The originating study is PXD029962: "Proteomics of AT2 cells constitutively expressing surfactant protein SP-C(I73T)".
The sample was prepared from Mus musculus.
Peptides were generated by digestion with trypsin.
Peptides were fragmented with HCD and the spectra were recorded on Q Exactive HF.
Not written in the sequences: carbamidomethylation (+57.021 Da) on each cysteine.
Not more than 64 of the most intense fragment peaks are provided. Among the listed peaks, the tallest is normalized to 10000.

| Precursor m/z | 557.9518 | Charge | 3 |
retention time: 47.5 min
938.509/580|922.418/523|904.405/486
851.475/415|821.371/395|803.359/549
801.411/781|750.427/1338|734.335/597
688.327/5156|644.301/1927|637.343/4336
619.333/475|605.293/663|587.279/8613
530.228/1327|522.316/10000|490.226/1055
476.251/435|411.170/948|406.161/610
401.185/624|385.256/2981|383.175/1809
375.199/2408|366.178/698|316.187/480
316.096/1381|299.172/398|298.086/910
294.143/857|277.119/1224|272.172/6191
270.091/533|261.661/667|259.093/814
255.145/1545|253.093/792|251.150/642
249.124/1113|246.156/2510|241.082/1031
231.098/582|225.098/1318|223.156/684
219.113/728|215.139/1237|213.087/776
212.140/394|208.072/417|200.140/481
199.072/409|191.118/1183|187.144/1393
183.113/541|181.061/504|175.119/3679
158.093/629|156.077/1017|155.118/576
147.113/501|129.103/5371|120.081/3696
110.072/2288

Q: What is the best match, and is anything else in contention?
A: KAFEEESTLN[Deamidated]HIPR [99%]

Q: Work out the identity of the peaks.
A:
ion	m/z
immonium H	110.07
immonium F	120.08
y1-NH3	158.09
y1	175.12
b2-NH3	183.11
int. TL-CO	187.14
int. AF-CO	191.12
b2	200.14
int. TL	215.14
int. AF	219.11
int. HI-CO	223.16
int. N[Deamidated]H-CO	225.10
int. EE-CO	231.10
int. EE-H2O	241.08
int. FE-CO	249.12
int. HI	251.15
int. N[Deamidated]H	253.09
y2-NH3	255.15
int. EE	259.09
y4 2+	261.66
y2	272.17
int. FE	277.12
b5-H2O 2+	294.14
int. LN[Deamidated]H	366.18
y3	385.26
int. FEE	406.16
b4	476.25
y4	522.32
b5-H2O	587.28
b5	605.29
y5	637.34
b11 2+	644.30
b6	734.34
y6	750.43
b7-H2O	803.36
b7	821.37
y7	851.48
b8-H2O	904.41
b8	922.42
y8	938.51

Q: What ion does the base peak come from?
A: The peak at m/z 522.316 is the ion y4, which here means the last 4 residues (HIPR), charge 1+.